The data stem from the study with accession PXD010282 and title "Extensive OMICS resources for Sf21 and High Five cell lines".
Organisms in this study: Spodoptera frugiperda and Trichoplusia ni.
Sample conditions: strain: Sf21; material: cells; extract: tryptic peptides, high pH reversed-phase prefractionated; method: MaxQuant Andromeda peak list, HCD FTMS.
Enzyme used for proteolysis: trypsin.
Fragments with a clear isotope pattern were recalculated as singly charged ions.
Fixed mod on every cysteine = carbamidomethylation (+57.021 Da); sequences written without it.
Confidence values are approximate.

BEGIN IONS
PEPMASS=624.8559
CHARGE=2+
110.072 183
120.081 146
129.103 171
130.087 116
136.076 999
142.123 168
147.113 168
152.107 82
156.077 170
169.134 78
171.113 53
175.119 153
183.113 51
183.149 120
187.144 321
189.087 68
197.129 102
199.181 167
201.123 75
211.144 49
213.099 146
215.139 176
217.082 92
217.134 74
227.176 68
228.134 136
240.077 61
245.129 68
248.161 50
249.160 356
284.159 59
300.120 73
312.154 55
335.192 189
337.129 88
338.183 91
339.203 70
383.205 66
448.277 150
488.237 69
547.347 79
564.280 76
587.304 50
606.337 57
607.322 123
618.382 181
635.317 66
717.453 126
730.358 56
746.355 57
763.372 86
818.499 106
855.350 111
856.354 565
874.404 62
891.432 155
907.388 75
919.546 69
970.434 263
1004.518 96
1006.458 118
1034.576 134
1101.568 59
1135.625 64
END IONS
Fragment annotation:
ion	m/z
y1 +K	147.113
y2 +T	248.161
y3 +S	335.192
y4 +I	448.277
y5 +V	547.347
y6 +A	618.382
y7 +V	717.453
y8 +T	818.499
y9 +T	919.546
y10 +D	1034.576
y11 +T	1135.625
b2 +LT	215.139
y1-H2O	129.103
y1-NH3	130.087
b2-H2O	197.129
b3-H2O	312.154
a2	187.144
Interpretation: LTDTTVAVISTK
Reliability: 0.99
Not ruled out: -
Chemical formula: C54H97N13O20 | Matched intensity: 27% | Bonds covered: 11 of 11